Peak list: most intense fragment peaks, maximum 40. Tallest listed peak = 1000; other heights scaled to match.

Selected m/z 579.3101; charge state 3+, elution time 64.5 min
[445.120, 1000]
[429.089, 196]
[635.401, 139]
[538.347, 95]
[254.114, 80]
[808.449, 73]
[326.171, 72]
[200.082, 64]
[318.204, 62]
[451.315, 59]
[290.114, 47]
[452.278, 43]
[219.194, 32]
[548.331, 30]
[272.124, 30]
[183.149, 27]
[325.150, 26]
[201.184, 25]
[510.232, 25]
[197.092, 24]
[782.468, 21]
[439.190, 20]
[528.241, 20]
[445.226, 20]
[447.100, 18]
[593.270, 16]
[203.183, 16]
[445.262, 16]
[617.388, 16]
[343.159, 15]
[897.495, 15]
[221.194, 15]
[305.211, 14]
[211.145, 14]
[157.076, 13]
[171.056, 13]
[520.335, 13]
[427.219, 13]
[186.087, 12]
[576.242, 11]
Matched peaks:
* 451.315 = y1
* 538.347 = y2
* 635.401 = y3
* 318.204 = y3(2+)
* 782.468 = y4
* 897.495 = y5
* 272.124 = b3
* 343.159 = b4
* 528.241 = b6
* 520.335 = y2-H2O
* 617.388 = y3-H2O
* 197.092 = b2-H2O
* 254.114 = b3-H2O
* 325.150 = b4-H2O
* 439.190 = b5-H2O
* 510.232 = b6-H2O
* 326.171 = internal-PLD
* 427.219 = internal-TPLD
* 305.211 = whole tag
Best candidate: [Acetyl]-ATGANATPLDFPSK[iTRAQ8plex] [99%]
Modifications: acetylation on the N-terminus and an iTRAQ 8-plex tag on K14
Calculated monoisotopic mass: 1734.9095 Da
Mass error: -0.6 ppm
Explained intensity: 31%
Bond coverage: 8 of 13
Protein: Splicing factor 1 (Sf1, A0A8I6G7I2)
Location: 2-15
Observed mass: 1734.908 Da
Order taken from the database: A1-G3, N5-A6, T7-L9

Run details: Biological source: Rattus rattus. Recorded for this sample: material: INS-1E insulinoma cells; strain: INS-1E. The digestion used trypsin. Data were collected with HCD fragmentation on LTQ Orbitrap Velos.